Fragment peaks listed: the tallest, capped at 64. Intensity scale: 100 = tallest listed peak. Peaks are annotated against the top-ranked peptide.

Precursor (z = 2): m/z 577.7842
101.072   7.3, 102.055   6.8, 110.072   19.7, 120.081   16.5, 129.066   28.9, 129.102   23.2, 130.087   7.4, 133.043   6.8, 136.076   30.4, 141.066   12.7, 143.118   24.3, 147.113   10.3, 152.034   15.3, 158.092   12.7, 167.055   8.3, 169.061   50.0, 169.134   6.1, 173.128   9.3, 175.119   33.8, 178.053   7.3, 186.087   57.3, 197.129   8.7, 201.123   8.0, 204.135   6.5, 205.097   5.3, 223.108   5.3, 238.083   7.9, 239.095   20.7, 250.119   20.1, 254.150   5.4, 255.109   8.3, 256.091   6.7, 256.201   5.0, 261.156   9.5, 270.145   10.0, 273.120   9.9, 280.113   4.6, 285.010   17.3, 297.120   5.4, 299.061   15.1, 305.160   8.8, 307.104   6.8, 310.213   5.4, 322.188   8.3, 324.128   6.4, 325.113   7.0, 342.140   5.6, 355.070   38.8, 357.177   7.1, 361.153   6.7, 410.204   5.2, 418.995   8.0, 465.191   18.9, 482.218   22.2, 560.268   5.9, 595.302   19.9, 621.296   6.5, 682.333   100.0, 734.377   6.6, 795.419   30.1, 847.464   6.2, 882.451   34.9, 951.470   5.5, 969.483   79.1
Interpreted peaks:
y1	175.119
y2	322.188
y3	482.218
y4	595.302
y5	682.333
y6	795.419
y7	882.451
y8	969.483
b2	186.087
b3	273.120
b6	560.268
y2-NH3	305.160
y3-NH3	465.191
y8-H2O	951.470
b2-NH3	169.061
b3-H2O	255.109
b3-NH3	256.091
b4-H2O	342.140
a2	158.092
internal SI-CO	173.128
internal SI	201.123
internal SIC(+57.02)	361.153
immonium Q	101.072
immonium F	120.081
immonium C(cam)	133.043
Suggested sequence: GQSSISIC(+57.02)FR (very high, 99%)
Mods: carbamidomethylation on C8 | Elemental formula: C48H79N15O16S | Calculated mass: 1153.5550 Da | Explained intensity: 56% | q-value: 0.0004 | Measured neutral mass: 1153.554 Da | Residues whose order the peaks leave open: G1-Q2

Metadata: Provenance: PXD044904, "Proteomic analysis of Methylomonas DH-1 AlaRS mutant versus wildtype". Taxon: Methylomonas sp. The sample: strain: DH-1; material: cells; medium: nitrate mineral salts medium with 20% methane. Protease used: trypsin. How were the spectra acquired? On Q Exactive Plus, using HCD.